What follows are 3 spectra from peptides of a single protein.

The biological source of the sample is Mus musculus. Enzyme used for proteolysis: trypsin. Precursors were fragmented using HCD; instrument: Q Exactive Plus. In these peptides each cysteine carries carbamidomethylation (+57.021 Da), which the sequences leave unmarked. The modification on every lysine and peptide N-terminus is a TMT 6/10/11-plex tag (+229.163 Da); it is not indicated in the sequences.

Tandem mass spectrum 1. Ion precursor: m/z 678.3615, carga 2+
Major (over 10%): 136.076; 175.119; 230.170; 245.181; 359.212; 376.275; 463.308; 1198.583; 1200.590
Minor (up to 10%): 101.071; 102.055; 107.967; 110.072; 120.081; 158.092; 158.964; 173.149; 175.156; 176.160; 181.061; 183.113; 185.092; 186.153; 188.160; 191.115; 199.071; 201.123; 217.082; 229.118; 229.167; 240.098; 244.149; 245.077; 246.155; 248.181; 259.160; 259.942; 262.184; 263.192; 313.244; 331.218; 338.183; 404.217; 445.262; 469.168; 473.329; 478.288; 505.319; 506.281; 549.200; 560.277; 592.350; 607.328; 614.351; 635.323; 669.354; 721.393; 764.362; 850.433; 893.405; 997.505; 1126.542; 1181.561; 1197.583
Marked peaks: E immonium at 102.055, F immonium at 120.081, intact tag at 230.170, a1 at 331.218, b1 at 359.212, y1 at 376.275, y2 at 463.308, a2 at 478.288, b2 at 506.281, y3 at 592.350, a3 at 607.328, b3 at 635.323, precursor-H2O^2+ at 669.354, y4 at 721.393, b4 at 764.362, y5 at 850.433, b5 at 893.405, y6 at 997.505
ID: EFEEESK, probability 0.90

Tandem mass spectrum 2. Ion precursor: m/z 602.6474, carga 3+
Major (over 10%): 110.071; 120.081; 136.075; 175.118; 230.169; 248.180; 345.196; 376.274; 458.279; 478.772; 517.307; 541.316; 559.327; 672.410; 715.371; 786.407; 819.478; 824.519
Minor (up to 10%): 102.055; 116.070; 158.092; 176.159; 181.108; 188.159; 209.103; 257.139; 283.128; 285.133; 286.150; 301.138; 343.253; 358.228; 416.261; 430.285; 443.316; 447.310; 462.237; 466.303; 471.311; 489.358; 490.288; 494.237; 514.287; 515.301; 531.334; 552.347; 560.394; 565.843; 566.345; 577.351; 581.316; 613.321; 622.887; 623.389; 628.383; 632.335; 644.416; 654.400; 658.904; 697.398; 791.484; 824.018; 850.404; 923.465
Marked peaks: H immonium at 110.071, F immonium at 120.081, y1-NH3 at 158.092, y1 at 175.118, internal-HA-CO at 181.108, internal-HA at 209.103, intact tag at 230.169, internal-FH-CO at 257.139, internal-FH at 285.133, y2-NH3 at 286.150, b1 at 345.196, y3 at 416.261, a2 at 430.285, b2 at 458.279, y8-CH4SO^2+ at 462.237, b6^2+ at 478.772, y8^2+ at 494.237, b7^2+ at 514.287, y4 at 517.307, a3 at 531.334, b3-H2O at 541.316, b3 at 559.327, precursor-CH4SO^3+ at 581.316, y5 at 632.335, a4 at 644.416, b4-H2O at 654.400, b4 at 672.410, y6-CH4SO at 715.371, y7-CH4SO at 786.407, a5 at 791.484, b5 at 819.478, y7 at 850.404, y8-CH4SO at 923.465
ID: DITLFHAM[Oxidation]DTLQR, probability 0.99

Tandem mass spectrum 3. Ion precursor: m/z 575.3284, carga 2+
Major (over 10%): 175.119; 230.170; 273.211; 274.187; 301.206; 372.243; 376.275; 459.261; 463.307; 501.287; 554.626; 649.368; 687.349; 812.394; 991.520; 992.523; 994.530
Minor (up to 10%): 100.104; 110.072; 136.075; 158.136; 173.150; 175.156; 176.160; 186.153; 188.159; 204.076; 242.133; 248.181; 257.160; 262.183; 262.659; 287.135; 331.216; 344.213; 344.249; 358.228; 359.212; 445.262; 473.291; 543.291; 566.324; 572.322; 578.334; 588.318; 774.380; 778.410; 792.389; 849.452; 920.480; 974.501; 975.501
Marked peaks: intact tag at 230.170, a1 at 273.211, b1 at 301.206, a2 at 344.249, b2 at 372.243, y1 at 376.275, y2 at 463.307, a3 at 473.291, b3 at 501.287, precursor-H2O^2+ at 566.324, b4 at 572.322, y3 at 578.334, y4 at 649.368, b5 at 687.349, b6 at 774.380, y5 at 778.410, y6 at 849.452
ID: AAEADSK, probability 0.99

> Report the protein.
Metastasis-associated protein MTA2 (Mta2, Q9R190).

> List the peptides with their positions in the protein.
EFEEESK (65-71), DITLFHAMDTLQR (228-240), AAEADSK (324-330).

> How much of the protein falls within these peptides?
27 of 668 amino acid residues (4%).